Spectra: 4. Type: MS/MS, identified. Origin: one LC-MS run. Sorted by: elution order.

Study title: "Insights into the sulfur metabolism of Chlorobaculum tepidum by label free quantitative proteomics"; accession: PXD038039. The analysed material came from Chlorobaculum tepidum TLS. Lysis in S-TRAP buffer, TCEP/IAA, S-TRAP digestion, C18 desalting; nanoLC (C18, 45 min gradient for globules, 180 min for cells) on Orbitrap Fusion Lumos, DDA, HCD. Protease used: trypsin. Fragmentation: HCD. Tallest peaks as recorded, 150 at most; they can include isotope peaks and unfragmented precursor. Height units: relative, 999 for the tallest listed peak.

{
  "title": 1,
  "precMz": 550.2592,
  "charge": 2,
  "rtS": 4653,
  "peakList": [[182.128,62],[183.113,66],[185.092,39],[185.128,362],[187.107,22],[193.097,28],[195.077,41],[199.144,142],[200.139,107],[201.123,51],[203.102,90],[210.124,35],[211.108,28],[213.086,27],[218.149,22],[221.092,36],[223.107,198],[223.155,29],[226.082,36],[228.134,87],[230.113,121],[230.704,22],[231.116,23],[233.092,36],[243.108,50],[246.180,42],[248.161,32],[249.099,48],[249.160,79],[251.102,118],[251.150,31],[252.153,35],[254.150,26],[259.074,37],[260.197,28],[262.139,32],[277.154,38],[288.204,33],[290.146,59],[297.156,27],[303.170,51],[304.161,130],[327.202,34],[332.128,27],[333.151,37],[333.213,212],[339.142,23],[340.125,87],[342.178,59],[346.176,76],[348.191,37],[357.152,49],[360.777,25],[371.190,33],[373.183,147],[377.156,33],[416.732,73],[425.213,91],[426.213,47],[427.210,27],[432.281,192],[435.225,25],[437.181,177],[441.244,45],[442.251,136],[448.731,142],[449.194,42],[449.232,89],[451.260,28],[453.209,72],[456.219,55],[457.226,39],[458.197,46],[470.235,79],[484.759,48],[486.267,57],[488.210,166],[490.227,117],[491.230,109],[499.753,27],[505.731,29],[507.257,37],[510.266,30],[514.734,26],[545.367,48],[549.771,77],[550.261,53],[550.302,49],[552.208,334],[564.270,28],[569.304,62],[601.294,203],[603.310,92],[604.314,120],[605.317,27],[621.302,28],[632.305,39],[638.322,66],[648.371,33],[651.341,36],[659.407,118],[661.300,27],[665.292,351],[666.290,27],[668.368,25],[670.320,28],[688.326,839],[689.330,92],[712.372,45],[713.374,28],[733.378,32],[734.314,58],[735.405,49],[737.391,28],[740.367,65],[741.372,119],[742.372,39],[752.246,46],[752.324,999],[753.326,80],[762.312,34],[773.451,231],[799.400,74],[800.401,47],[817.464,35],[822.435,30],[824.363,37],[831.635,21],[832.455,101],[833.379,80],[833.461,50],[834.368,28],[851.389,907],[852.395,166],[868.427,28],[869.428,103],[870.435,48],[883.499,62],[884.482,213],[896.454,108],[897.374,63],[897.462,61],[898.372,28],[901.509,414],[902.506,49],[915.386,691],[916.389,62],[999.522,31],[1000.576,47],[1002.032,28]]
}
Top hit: ALYSLDM(+15.99)DR
Probability: 99%
Also possible: n/a
Precursor mass error: +2.1 ppm
Matched intensity: 44%
Neutral mass: 1098.504 Da
Ion assignments:
  185.128 b2
  290.146 y2
  333.151 y5^2
  348.191 b3
  373.183 y3-CH4SO
  435.225 b4
  437.181 y3
  449.194 y7-H2O^2
  458.197 y7^2
  488.210 y4-CH4SO
  505.731 y8-H2O^2
  550.261 precursor^2
  552.208 y4
  601.294 y5-CH4SO
  665.292 y5
  666.290 y5 M+1
  688.326 y6-CH4SO
  689.330 y6-CH4SO M+1
  734.314 y6-H2O
  752.324 y6
  753.326 y6 M+1
  851.389 y7-CH4SO
  852.395 y7-CH4SO M+1
  897.374 y7-H2O
  898.372 y7-H2O M+1
  915.386 y7
  916.389 y7 M+1

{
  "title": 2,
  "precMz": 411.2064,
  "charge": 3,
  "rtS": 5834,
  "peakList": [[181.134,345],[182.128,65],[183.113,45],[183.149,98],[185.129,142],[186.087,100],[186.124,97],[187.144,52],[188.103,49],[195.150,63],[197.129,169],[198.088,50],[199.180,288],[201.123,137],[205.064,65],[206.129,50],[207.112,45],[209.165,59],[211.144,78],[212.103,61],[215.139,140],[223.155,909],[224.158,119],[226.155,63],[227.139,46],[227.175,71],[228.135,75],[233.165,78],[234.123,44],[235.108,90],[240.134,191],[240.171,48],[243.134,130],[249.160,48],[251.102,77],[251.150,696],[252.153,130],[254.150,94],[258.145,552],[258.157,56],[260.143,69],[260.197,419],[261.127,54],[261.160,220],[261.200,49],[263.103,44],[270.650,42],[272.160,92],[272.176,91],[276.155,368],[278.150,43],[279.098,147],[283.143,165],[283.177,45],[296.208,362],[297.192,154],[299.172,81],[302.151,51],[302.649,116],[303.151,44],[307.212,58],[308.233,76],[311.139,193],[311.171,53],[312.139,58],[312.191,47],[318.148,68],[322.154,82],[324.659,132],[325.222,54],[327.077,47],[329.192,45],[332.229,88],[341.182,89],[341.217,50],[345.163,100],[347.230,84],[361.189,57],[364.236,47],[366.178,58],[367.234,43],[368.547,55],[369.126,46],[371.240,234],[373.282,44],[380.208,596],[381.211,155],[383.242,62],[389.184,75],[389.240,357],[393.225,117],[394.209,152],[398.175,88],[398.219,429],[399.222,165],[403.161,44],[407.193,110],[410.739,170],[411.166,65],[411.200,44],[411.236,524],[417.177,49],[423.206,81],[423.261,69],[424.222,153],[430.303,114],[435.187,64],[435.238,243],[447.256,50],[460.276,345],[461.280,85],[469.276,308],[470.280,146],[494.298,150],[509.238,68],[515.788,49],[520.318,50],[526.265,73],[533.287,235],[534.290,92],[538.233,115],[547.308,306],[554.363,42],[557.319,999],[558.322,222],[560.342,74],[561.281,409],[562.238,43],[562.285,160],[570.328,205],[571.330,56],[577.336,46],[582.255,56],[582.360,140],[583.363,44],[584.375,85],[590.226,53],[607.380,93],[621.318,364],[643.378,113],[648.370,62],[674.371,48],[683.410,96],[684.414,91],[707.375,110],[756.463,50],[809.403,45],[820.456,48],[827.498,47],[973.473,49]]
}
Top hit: MKYDFSALEK
Probability: 90%
Also possible: n/a
Precursor mass error: +1.5 ppm
Matched intensity: 12%
Neutral mass: 1230.597 Da
Ion assignments:
  258.145 y2-H2O
  260.143 b2
  276.155 y2
  389.240 y3
  423.206 b3
  460.276 y4
  461.280 y4 M+1
  538.233 b4
  547.308 y5
  809.403 y7

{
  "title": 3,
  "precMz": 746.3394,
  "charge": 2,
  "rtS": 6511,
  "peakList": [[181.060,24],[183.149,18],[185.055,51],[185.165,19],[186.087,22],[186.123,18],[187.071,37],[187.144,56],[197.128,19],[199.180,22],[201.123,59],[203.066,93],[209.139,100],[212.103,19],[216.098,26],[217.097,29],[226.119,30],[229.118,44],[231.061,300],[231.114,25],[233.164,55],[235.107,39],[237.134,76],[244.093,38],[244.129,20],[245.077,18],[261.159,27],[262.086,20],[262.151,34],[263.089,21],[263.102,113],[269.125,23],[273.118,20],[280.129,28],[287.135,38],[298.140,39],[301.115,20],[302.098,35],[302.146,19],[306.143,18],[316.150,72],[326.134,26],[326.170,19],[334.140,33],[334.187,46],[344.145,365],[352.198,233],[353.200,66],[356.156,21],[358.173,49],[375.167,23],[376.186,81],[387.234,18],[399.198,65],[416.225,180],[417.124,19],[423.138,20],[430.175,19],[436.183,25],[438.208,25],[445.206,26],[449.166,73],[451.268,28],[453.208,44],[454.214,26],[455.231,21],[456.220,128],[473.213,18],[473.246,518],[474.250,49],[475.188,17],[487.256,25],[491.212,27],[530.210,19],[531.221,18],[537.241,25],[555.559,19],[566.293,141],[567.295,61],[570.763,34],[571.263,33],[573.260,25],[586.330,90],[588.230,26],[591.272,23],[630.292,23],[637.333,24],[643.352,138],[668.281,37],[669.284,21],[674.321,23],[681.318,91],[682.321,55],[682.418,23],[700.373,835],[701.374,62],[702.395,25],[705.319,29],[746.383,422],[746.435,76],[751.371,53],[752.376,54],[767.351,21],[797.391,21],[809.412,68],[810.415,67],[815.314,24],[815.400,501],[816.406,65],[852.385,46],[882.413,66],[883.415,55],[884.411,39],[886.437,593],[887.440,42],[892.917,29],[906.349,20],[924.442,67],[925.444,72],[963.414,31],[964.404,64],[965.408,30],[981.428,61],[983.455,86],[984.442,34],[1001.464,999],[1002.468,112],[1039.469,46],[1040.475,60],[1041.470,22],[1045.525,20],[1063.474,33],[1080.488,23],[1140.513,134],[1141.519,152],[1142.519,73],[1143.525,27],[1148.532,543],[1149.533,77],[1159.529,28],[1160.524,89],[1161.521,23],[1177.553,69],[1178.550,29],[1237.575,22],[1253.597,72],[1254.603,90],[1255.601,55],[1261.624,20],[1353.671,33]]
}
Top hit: DDLFDADGGIGPGSR
Probability: 99%
Also possible: n/a
Precursor mass error: +0.3 ppm
Matched intensity: 59%
Neutral mass: 1490.664 Da
Ion assignments:
  187.071 int. DA
  201.123 int. DL-CO
  203.066 a2
  212.103 int. GPG
  229.118 int. DL
  231.061 b2
  233.164 int. LF-CO
  235.107 int. FD-CO
  244.093 int. ADG
  261.159 int. LF
  262.151 y2
  263.102 int. FD
  301.115 int. ADGG
  302.098 int. DAD
  302.146 y3-NH3
  316.150 a3
  326.134 b3-H2O
  334.140 int. FDA
  344.145 b3
  376.186 int. DLF
  399.198 y4-NH3
  416.225 y4
  449.166 int. FDAD
  455.231 y5-H2O
  456.220 y5-NH3
  473.246 y5
  474.250 y5 M+1
  491.212 b4
  586.330 y6
  588.230 b5-H2O
  643.352 y7
  700.373 y8
  701.374 y8 M+1
  797.391 y9-H2O
  815.400 y9
  816.406 y9 M+1
  886.437 y10
  887.440 y10 M+1
  906.349 b9
  983.455 y11-H2O
  984.442 y11-NH3
  1001.464 y11
  1002.468 y11 M+1
  1148.532 y12
  1149.533 y12 M+1
  1261.624 y13
Probably mixed in: TLHVGEGGMVITDDKDIYDR [z=3] - b3 352.198, b4 451.268, y3 453.208, y4 566.293, b6 637.333, y5 681.318, b8 751.371, y6 809.412, b9 882.413, y7 924.442, y8 1039.469, y9 1140.513, y10 1253.597

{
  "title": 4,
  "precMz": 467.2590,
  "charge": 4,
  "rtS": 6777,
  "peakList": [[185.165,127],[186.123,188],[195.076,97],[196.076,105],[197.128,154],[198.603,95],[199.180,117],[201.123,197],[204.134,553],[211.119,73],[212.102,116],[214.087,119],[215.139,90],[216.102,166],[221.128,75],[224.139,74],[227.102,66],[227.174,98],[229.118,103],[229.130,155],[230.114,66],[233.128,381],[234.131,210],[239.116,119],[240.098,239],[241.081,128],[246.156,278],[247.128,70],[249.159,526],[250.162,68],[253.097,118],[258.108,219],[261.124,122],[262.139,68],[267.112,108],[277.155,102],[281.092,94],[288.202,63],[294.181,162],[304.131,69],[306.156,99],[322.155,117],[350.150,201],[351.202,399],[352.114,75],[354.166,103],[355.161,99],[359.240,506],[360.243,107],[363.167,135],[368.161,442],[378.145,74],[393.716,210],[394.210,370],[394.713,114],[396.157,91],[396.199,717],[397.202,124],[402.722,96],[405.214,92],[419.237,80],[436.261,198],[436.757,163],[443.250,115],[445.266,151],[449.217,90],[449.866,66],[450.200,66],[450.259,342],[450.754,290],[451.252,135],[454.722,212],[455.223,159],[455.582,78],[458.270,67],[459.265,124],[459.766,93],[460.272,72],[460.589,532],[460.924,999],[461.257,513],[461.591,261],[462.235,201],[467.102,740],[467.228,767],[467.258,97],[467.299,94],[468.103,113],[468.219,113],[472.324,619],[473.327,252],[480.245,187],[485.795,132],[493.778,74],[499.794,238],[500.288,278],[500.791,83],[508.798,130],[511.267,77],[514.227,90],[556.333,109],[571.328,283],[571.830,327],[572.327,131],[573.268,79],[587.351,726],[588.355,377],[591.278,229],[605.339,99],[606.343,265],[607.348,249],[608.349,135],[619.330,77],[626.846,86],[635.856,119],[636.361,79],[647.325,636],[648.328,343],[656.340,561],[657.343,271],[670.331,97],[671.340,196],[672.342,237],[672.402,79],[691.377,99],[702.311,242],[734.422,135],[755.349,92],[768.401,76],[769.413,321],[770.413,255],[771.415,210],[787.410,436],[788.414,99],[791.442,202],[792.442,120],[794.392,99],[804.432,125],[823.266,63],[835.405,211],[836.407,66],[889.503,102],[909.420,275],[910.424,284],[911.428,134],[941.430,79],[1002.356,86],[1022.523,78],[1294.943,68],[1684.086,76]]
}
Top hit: QELKPAHIVIEQEFGK
Probability: 99%
Also possible: n/a
Precursor mass error: +1.2 ppm
Matched intensity: 21%
Neutral mass: 1865.007 Da
Ion assignments:
  186.123 y2-H2O
  204.134 y2
  230.114 a2
  240.098 b2-H2O
  241.081 b2-NH3
  258.108 b2
  306.156 int. PAH
  351.202 y3
  354.166 b3-NH3
  393.716 b7-H2O^2
  394.210 b7-NH3^2
  394.713 b7-NH3^2 M+1
  402.722 b7^2
  419.237 int. PAHI
  450.259 b8-H2O^2
  450.754 b8-NH3^2
  451.252 b8-NH3^2 M+1
  459.265 b8^2
  459.766 b8^2 M+1
  460.272 b8^2 M+2
  462.235 y4-H2O
  467.258 precursor^4
  480.245 y4
  499.794 b9-H2O^2
  500.288 b9-NH3^2
  500.791 b9-NH3^2 M+1
  508.798 b9^2
  556.333 b10-H2O^2
  591.278 y5-NH3
  787.410 b7-NH3
  788.414 b7-NH3 M+1
  804.432 b7
Probably mixed in: QQRPPGFDLLAR [z=3] - y2 246.156, y3 359.240, y4 472.324, y5 587.351, y6 734.422, y7 791.442